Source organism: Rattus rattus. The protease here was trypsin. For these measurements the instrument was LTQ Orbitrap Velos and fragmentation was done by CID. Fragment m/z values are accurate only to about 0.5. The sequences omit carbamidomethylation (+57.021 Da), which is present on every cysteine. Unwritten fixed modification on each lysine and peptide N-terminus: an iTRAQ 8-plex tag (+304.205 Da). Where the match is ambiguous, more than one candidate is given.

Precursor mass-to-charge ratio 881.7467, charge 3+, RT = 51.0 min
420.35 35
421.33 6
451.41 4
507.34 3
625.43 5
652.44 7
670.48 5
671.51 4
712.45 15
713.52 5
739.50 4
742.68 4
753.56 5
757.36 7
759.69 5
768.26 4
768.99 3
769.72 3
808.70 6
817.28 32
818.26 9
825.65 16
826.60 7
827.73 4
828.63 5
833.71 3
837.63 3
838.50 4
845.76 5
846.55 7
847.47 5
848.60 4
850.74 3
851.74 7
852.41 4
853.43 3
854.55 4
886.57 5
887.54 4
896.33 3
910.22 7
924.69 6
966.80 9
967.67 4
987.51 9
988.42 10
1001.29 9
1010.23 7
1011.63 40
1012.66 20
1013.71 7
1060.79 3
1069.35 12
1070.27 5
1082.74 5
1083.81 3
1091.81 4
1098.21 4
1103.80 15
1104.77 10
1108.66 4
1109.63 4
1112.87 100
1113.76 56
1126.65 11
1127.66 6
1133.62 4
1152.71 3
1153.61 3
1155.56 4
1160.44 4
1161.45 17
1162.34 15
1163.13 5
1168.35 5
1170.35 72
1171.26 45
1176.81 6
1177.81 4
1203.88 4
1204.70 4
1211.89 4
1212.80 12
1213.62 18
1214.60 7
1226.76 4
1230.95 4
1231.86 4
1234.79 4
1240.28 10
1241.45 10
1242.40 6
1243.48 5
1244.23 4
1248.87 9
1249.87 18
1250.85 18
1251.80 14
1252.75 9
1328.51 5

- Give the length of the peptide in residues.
  The peptide has 20 residues.

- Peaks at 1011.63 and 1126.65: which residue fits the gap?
  Spacing 115.02 -> aspartate (D), residue mass 115.03.

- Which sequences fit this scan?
  1. DSYSECNSNRDSVLSYTSVR | 0.99

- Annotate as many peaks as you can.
  m/z 1112.87: y19++
m/z 1011.63: y9
m/z 420.35: b1
m/z 817.28: b11++
m/z 1012.66: y9 iso1
m/z 825.65: y7
m/z 1103.80: y19-H2O++
m/z 712.45: y6
m/z 1069.35: y18++
m/z 1126.65: y10
m/z 966.80: b14++
m/z 987.51: y17++
m/z 1001.29: b15-H2O++
m/z 757.36: b4
m/z 826.60: y7 iso1
m/z 652.44: b3-H2O
m/z 421.33: b1 iso1
m/z 1127.66: y10 iso1
m/z 670.48: b3
m/z 713.52: y6 iso1
m/z 886.57: b5
m/z 625.43: y5
m/z 887.54: b5 iso1
m/z 507.34: b2

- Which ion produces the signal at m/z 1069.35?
  The peak at m/z 1069.35 is the ion y18++, which here means the last 18 residues (YSECNSNRDSVLSYTSVR), charge 2+.

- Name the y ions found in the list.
  y5, y6, y7, y9, y10, y17, y18 and y19.

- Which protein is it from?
  Phosphatidylinositol 3,4,5-trisphosphate-dependent Rac exchanger 1 protein (Prex1, A0A8I6GLR6, Rattus norvegicus), residues 1155 to 1174; the same sequence is also encoded elsewhere (other genes: 1).

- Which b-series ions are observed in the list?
  b1, b2, b3, b4, b5, b11 and b14.